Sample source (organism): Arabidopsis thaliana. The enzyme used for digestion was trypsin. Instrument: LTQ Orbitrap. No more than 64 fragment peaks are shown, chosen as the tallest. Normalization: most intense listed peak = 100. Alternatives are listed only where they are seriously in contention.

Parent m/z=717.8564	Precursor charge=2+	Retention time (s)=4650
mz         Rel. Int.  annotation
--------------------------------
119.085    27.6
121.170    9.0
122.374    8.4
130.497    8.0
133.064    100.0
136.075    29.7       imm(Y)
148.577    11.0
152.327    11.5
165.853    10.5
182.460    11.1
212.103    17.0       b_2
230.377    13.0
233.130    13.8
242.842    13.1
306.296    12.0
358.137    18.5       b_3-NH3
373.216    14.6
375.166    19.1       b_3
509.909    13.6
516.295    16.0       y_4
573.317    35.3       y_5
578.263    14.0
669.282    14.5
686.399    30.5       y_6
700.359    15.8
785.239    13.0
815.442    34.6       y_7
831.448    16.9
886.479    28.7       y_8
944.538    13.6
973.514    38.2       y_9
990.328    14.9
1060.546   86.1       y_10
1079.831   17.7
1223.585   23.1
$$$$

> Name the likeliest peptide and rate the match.
NPYSSAEIGPLMR
Confidence: 99%
Next best: -

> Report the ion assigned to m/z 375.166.
The ion b_3 accounts for m/z 375.166: the first 3 residues (NPY), charge 1+.

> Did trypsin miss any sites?
No.